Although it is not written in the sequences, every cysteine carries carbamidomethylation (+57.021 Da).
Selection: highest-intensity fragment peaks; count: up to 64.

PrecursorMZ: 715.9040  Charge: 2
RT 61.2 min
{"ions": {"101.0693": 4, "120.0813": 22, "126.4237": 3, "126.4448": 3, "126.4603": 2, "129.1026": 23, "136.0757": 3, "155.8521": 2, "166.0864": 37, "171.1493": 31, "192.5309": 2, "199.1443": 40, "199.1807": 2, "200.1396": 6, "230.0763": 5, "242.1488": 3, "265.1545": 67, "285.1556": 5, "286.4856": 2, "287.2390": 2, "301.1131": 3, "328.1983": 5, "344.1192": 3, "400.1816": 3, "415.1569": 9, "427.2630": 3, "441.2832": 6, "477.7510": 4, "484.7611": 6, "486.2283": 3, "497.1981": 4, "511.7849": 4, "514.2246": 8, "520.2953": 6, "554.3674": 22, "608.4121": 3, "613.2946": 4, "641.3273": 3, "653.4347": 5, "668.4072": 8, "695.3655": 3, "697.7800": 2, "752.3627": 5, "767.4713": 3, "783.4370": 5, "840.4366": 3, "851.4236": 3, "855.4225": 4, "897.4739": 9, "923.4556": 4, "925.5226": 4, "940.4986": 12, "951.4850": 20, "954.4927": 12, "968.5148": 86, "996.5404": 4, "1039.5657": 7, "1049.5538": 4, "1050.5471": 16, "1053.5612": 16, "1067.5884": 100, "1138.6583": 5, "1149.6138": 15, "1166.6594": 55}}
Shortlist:
#1 AKQLINDNAVVVF [near certain]
PTMs: none
Molecular formula: C65H107N17O19
Taxon: Sordaria macrospora
Observed mass: 1429.793 Da
Annotated peaks: 120.08 = imm. F | 166.09 = y1 | 171.15 = internal-VV-28 | 199.14 = internal-VV | 200.14 = b2 | 230.08 = internal-ND | 242.15 = internal-QL | 265.15 = y2 | 285.16 = internal-NAV | 301.11 = internal-DNA | 328.20 = b3 | 344.12 = internal-NDN | 400.18 = internal-DNAV | 415.16 = internal-NDNA | 441.28 = b4 | 484.76 = b9(2+) | 554.37 = b5 | 668.41 = b6 | 783.44 = b7 | 897.47 = b8 | 951.49 = b9-17 | 968.51 = b9 | 1050.55 = b10-17 | 1067.59 = b10 | 1138.66 = a11 | 1166.66 = b11

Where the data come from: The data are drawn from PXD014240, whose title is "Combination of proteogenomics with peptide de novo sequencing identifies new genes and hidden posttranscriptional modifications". Taxonomy: Sordaria macrospora. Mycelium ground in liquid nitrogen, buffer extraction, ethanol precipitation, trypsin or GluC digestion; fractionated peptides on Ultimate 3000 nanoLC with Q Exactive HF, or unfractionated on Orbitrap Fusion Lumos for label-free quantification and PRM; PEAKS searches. The sample: strain: R19027 (wild type); genotype: wild type; genome: PRJNA391581; material: mycelium; time: 7 days; medium: BMM liquid medium; method: trypsin digestion, pH 8. Proteins were proteolysed with trypsin.